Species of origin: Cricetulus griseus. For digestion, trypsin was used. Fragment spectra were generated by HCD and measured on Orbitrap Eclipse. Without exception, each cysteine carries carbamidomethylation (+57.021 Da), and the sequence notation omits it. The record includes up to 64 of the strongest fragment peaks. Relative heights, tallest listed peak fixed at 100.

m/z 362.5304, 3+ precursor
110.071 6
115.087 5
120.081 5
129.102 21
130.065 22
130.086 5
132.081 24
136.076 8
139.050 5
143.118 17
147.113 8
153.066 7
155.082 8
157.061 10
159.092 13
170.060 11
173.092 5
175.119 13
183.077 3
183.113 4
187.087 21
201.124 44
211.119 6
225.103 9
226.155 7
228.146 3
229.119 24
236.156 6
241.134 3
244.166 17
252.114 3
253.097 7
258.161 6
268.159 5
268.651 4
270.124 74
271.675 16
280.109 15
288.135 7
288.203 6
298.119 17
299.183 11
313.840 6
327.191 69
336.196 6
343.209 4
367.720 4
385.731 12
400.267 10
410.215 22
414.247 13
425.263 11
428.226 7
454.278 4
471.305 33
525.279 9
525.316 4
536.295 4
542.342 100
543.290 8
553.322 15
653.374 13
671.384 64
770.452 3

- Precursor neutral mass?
  Neutral mass: 1084.569 Da; formula: (m/z − 1.00728) × 3.

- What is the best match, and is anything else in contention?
  EWVEAARPK (99%)

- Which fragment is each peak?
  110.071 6 n/a
115.087 5 n/a
120.081 5 n/a
129.102 21 y1-H2O
130.065 22 n/a
130.086 5 y1-NH3
132.081 24 n/a
136.076 8 n/a
139.050 5 n/a
143.118 17 n/a
147.113 8 y1
153.066 7 n/a
155.082 8 n/a
157.061 10 n/a
159.092 13 immonium W
170.060 11 n/a
173.092 5 n/a
175.119 13 n/a
183.077 3 n/a
183.113 4 n/a
187.087 21 n/a
201.124 44 internal-VE-CO
211.119 6 n/a
225.103 9 n/a
226.155 7 y2-H2O
228.146 3 internal-AR
229.119 24 internal-VE
236.156 6 y4^2
241.134 3 n/a
244.166 17 y2
252.114 3 n/a
253.097 7 n/a
258.161 6 n/a
268.159 5 n/a
268.651 4 n/a
270.124 74 n/a
271.675 16 y5^2
280.109 15 n/a
288.135 7 a2
288.203 6 n/a
298.119 17 b2-H2O
299.183 11 internal-AAR
313.840 6 n/a
327.191 69 y6-H2O^2
336.196 6 y6^2
343.209 4 n/a
367.720 4 n/a
385.731 12 y7^2
400.267 10 y3
410.215 22 n/a
414.247 13 n/a
425.263 11 n/a
428.226 7 internal-EAAR
454.278 4 y4-NH3
471.305 33 y4
525.279 9 n/a
525.316 4 y5-NH3
536.295 4 n/a
542.342 100 y5
543.290 8 p^2
553.322 15 n/a
653.374 13 y6-H2O
671.384 64 y6
770.452 3 y7

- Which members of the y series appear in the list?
  y1, y2, y3, y4, y5, y6 and y7.